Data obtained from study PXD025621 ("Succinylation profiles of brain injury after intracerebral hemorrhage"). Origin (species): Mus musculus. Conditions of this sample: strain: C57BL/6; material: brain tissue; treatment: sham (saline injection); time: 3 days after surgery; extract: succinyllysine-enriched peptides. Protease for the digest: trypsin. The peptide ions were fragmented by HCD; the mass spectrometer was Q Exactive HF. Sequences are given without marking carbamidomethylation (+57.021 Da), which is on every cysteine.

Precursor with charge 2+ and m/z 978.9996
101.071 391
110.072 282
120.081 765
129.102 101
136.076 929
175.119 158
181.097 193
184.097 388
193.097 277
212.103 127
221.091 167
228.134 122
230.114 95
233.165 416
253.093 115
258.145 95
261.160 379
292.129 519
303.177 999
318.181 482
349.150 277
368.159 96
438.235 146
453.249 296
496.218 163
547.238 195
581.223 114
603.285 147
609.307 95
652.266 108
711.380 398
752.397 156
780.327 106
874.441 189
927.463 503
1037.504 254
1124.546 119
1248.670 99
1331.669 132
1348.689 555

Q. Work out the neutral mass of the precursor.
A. 1955.985 Da [(m/z − 1.00728) × 2].

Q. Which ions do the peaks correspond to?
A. Q immonium = 101.071, F immonium = 120.081, Y immonium = 136.076, GY-CO internal = 193.097, y2-H2O = 212.103, GY internal = 221.091, y2 = 230.114, a2 = 233.165, b2 = 261.160, YQ internal = 292.129, b3 = 318.181, GYQ internal = 349.150, FGY internal = 368.159, FGYQ internal = 496.218, b5 = 609.307, y5 = 711.380, y6 = 874.441, y7 = 1037.504, y10-NH3 = 1331.669, y10 = 1348.689

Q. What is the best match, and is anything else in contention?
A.
* LFGYQPTIYYPK(succ)RPN	0.90

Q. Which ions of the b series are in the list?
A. b2, b3 and b5.

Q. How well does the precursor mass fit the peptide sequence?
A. Compared with the calculated m/z (978.9964), the error amounts to +3.3 ppm.

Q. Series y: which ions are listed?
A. y2, y5, y6, y7 and y10.